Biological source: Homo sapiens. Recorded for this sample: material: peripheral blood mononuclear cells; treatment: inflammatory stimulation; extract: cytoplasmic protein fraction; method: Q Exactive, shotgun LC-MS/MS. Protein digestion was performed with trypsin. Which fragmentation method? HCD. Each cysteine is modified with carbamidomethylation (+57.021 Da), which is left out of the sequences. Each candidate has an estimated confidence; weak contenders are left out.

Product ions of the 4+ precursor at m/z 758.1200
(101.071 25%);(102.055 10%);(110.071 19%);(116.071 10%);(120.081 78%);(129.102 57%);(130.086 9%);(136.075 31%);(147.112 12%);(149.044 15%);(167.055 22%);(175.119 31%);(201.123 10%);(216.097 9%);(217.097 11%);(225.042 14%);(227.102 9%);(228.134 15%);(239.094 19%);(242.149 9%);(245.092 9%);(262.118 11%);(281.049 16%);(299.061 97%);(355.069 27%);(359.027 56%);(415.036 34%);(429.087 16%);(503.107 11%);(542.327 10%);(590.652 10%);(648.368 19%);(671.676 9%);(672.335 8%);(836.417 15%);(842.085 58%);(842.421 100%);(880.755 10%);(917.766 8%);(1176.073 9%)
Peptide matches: {"FNQDPEAVDEDRSTEPDRLQVFHKR at M+1": "fairly high"}
Modified residues: none
Calculated mass: 3027.4435 Da
Share of listed intensity explained: 40%
Organism: Homo sapiens
Residues whose order the peaks leave open: F1-N2, Q3-D4, P5-D9, E10-E15, P16-D17, R18-K24
Peak annotations: {"842.421": "y(21)(3+)+i", "120.081": "Imm-F", "842.085": "y(21)(3+)", "175.119": "y(1)", "101.071": "Imm-Q", "110.071": "Imm-H", "648.368": "y(10)(2+)", "262.118": "b(2)", "102.055": "Imm-E", "542.327": "y(8)(2+)", "245.092": "b(2)-NH3", "671.676": "y(16)(3+)"}